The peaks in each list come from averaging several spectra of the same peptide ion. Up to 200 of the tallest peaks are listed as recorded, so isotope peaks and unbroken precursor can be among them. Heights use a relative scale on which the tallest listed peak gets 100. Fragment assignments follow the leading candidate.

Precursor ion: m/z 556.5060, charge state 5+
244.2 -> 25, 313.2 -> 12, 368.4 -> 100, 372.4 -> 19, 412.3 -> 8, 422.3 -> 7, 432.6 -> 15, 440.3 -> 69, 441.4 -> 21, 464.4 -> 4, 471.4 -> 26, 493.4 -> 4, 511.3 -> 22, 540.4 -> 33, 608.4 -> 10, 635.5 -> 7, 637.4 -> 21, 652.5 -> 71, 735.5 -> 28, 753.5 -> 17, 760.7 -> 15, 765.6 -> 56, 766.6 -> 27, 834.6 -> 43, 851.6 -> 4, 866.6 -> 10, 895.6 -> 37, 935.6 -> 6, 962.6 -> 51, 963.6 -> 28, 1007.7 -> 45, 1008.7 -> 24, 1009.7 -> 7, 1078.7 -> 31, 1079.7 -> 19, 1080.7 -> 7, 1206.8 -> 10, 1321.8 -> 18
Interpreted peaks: 440.3 = y3 +QHR, 652.5 = y5 +LV, 765.6 = y6 +L, 1007.7 = y8 +LE, 1078.7 = y9 +A, 1206.8 = y10 +Q, 1321.8 = y11 +D, 735.5 = b6, 368.4 = b6^2+, 834.6 = b7 +V, 962.6 = b8 +Q, 422.3 = y3-H2O, 635.5 = y5-NH3, 244.2 = a2, 471.4 = a4, 608.4 = a5, 441.4 = y3 isotope, 766.6 = y6 isotope, 963.6 = b8 isotope, 1008.7 = y8 isotope, 1079.7 = y9 isotope
Sequence: RDNLHVVQPTTPVDQALELLVQHR
Probability: 99%
Calculated mass: 2777.4937 Da
Backbone bonds with an ion: 10 of 23
Order not shown by the fragments: R1-V6, P9-V13, L17-E18, L20-V21, Q22-R24

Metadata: Organism(s): Zea mays. Ions fragmented via HCD. MS2 resolution: low (0.5 m/z tolerance).